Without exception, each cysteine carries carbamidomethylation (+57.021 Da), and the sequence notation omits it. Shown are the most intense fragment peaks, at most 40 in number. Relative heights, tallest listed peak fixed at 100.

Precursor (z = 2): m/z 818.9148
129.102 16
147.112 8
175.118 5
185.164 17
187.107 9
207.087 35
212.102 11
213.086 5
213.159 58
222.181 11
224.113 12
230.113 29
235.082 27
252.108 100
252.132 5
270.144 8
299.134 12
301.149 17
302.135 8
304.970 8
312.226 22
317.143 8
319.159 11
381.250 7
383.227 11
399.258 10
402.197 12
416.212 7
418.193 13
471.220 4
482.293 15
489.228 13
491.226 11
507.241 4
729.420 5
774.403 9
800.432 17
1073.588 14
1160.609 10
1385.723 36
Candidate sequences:
  HNPQSPLQESSATLK 90%
PTMs: none
Theoretical neutral mass: 1635.8216 Da
Explained intensity: 36%
Bonds covered: 4 of 14
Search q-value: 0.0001
What each peak is:
mz,ion
129.102,y1-H2O
147.112,y1
224.113,a2
235.082,b2-NH3
252.108,b2
507.241,b9-H2O++
1073.588,y10
1160.609,y11
1385.723,y13

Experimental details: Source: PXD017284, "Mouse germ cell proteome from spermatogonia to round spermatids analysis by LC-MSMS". The specimen is from Mus musculus. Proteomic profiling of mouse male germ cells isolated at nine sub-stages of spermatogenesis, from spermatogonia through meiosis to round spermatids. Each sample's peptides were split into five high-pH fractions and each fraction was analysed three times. Sample conditions: material: male germ cells; fraction: fraction 2. Digestion: trypsin. Tandem mass spectra were obtained on Q Exactive HF by means of HCD fragmentation.